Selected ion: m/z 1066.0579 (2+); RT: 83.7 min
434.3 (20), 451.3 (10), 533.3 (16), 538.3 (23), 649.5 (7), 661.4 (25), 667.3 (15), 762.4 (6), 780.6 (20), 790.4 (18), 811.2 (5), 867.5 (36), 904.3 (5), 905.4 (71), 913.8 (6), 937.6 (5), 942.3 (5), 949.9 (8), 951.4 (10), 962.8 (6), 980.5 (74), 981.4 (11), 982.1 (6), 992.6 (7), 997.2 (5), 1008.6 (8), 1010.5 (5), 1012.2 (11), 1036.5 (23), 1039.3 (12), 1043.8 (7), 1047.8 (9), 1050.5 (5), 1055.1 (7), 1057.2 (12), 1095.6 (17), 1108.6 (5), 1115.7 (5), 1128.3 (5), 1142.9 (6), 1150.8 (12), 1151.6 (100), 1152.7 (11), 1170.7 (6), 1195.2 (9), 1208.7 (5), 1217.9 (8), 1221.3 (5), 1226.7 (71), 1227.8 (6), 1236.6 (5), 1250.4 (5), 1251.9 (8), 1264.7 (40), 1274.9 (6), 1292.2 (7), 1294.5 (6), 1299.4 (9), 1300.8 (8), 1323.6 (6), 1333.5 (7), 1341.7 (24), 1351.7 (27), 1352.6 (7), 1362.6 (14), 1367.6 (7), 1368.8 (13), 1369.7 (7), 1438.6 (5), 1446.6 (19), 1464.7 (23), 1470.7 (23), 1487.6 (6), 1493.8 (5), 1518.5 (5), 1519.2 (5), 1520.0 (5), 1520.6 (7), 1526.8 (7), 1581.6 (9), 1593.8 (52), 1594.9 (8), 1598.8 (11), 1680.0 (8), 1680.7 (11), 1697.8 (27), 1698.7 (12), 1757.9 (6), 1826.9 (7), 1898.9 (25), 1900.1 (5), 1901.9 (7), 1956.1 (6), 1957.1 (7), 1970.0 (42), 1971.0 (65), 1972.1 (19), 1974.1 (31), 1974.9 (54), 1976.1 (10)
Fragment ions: 451.3 y1+ +K(+304.21); 538.3 y2+ +S; 667.3 y3+ +E; 780.6 y4+ +L; 867.5 y5+ +S; 980.5 y6+ +L; 1095.6 y7+ +N(+0.98); 1226.7 y8+ +M; 1341.7 y9+ +D; 1470.7 y10+ +E; 1598.8 y11+ +Q; 1697.8 y12+ +V; 434.3 b1+ +(+304.21)-E; 533.3 b2+ +V; 661.4 b3+ +Q; 790.4 b4+ +E; 905.4 b5+ +D; 1036.5 b6+ +M; 1151.6 b7+ +N(+0.98); 1264.7 b8+ +L; 1351.7 b9+ +S; 1464.7 b10+ +L; 1593.8 b11+ +E; 1680.7 b12+ +S; 649.5 y3-H2O+; 1208.7 y8-H2O+; 1446.6 b10-H2O+; 1057.2 parent-H2O++; 981.4 y6+ isotope; 1152.7 b7+ isotope; 1227.8 y8+ isotope; 1352.6 b9+ isotope; 1594.9 b11+ isotope; 1698.7 y12+ isotope
Proposed peptide: (+304.21)-EVQEDMN(+0.98)LSLESK(+304.21)
Probability correct: 99%
Lower-ranked matches: none
Precursor error: +0.0 ppm; Bond coverage: 12 of 12; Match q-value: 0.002; Protein's organism: Mus musculus; Observed mass: 2130.101 Da; Order not fixed by the main ion series: none

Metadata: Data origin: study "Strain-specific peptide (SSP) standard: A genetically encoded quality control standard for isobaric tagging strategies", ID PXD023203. The sample derives from Mus musculus. The proteins were cleaved with trypsin. Measured on Orbitrap Eclipse (CID). MS2 resolution: low (0.5 m/z tolerance).